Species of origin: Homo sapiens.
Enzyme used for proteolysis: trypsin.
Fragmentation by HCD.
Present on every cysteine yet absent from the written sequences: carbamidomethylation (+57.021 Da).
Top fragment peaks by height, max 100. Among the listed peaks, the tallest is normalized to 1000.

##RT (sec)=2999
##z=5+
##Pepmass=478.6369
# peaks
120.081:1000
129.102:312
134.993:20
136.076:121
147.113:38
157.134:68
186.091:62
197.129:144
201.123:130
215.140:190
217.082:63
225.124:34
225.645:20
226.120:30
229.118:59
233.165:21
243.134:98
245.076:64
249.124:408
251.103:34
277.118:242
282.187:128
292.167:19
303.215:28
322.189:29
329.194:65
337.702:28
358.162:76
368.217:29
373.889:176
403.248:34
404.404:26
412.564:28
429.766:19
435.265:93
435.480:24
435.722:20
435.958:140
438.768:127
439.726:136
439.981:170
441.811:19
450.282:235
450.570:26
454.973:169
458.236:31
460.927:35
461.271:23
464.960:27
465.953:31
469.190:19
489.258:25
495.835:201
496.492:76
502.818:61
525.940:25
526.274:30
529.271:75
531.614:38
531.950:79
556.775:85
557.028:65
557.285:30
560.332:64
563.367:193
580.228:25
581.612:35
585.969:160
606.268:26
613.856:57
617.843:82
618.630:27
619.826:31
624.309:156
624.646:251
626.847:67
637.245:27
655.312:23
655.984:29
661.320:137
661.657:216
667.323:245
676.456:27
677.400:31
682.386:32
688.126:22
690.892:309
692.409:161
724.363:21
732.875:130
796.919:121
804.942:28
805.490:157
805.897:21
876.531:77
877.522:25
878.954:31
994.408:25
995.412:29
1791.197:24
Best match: HPGDFGADAQGAM[Oxidation]NKALELFRK
Match confidence: probable, 90%
Other possibilities: nothing close
Modified residues: oxidation on M13; Theoretical neutral mass: 2388.1645 Da; Explained intensity: 29%; Bond coverage: 8 of 21; Protein match: Myoglobin (MB, P02144); Position in protein: 120-141; Organism: Homo sapiens
Explained peaks:
m/z 147.113: y1
m/z 303.215: y2
m/z 450.282: y3
m/z 225.645: y3++
m/z 563.367: y4
m/z 282.187: y4++
m/z 692.409: y5
m/z 805.490: y6
m/z 403.248: y6++
m/z 876.531: y7
m/z 438.768: y7++
m/z 502.818: y8++
m/z 129.102: y1-H2O
m/z 337.702: y5-H2O++
m/z 429.766: y7-H2O++
m/z 120.081: imm F